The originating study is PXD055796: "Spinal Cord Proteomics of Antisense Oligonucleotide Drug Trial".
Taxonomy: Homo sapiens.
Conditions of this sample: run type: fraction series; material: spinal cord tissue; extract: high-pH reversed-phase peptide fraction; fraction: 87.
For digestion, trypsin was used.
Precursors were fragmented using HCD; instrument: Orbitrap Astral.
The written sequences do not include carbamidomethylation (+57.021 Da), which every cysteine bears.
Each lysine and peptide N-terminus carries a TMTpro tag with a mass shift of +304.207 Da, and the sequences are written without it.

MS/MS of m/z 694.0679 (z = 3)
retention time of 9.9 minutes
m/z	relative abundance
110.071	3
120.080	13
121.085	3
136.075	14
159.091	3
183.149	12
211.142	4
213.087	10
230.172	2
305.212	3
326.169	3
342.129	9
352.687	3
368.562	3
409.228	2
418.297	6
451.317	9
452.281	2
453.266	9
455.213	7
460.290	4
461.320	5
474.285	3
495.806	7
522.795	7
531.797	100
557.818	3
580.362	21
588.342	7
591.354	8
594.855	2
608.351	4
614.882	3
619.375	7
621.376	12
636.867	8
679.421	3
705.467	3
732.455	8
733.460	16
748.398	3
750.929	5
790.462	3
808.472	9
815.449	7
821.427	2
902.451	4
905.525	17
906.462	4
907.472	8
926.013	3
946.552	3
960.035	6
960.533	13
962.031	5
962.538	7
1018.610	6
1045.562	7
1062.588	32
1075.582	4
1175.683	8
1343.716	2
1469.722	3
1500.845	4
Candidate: RFPLEDIPLDEK
Reliability: 99%
Not ruled out: none found
Modified residues: only the fixed ones
Cleavages seen: 7 of 11
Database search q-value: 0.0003
Protein: 1-acyl-sn-glycerol-3-phosphate acyltransferase gamma (AGPAT3, Q9NRZ7)
Residues: 257-268
Species: Homo sapiens
Precursor neutral mass: 2079.182 Da
Residues the ladder does not order: F2-E5, L9-D10
Fragment matches: 451.317 (y1) | 580.362 (y2) | 808.472 (y4) | 905.525 (y5) | 453.266 (y5²⁺) | 1018.610 (y6) | 461.320 (b1) | 474.285 (b5²⁺) | 1062.588 (b6) | 531.797 (b6²⁺) | 1175.683 (b7) | 588.342 (b7²⁺) | 636.867 (b8²⁺) | 1500.845 (b10) | 750.929 (b10²⁺) | 815.449 (b11²⁺) | 790.462 (y4-H2O) | 591.354 (b2-NH3) | 1045.562 (b6-NH3) | 522.795 (b6-H2O²⁺) | 183.149 (PL-CO internal) | 211.142 (PL internal) | 326.169 (DIP internal) | 455.213 (PLED internal) | 120.080 (imm. F) | 305.212 (tag ion) | 121.085 (imm. F+i)